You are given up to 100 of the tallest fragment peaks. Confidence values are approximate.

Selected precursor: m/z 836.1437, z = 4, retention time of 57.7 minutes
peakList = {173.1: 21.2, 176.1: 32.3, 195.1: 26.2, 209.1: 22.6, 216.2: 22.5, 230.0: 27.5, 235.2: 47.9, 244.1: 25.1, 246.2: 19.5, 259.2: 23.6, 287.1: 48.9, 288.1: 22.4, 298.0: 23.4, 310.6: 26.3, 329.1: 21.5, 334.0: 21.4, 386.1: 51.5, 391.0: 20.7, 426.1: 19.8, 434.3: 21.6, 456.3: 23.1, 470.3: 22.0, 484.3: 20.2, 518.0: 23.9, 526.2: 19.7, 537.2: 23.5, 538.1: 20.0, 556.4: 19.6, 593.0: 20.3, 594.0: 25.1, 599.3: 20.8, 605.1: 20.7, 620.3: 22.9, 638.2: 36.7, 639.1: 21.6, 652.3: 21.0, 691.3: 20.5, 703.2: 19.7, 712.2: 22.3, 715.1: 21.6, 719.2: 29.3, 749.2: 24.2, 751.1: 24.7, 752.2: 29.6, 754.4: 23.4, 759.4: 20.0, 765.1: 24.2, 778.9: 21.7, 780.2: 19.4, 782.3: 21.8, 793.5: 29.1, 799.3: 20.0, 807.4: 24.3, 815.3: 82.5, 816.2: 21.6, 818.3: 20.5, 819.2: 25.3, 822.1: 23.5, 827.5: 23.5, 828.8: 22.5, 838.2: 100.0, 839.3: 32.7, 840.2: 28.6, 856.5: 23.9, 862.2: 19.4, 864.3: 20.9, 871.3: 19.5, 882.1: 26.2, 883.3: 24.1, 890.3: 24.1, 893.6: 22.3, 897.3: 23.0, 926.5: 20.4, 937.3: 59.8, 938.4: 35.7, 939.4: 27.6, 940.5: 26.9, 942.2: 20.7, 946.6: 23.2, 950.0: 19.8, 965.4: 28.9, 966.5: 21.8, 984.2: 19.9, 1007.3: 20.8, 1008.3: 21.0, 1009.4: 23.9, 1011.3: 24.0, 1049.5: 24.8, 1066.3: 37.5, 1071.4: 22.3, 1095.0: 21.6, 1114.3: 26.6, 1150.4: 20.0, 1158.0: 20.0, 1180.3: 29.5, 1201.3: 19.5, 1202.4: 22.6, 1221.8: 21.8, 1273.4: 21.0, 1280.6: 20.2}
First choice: [Carbamidomethyl]-TQVPHVYTMSPTKEEM[Oxidation]TQNEVSITC[Carbamidomethyl]MVK, moderate, 65%; alternatively something unlisted, very low, 35%
Precursor neutral mass: 3340.546 Da
Matched peaks: 287.1: b2 | 386.1: b3 | 537.2: y4 | 638.2: y5 | 719.2: b6 | 751.1: y6 | 828.8: b14++ | 838.2: y7 | 839.3: y7 isotope | 864.3: b7-H2O or b22+++ | 882.1: b7 | 893.6: b15++ | 937.3: y8 | 938.4: y8 isotope | 1066.3: y9 | 1114.3: b9 or y19++ | 1180.3: y10 or y20++ | 1201.3: b10

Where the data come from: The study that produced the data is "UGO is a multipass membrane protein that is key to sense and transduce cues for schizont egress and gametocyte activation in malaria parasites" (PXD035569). Origin (species): Plasmodium berghei ANKA. Recorded for this sample: strain: ANKA; material: purified gametocytes; extract: co-immunoprecipitation, on-bead trypsin digest. Protease for the digest: trypsin. Instrument of acquisition: Orbitrap Fusion Lumos. Fragment masses are of low resolution, good to about 0.5 m/z.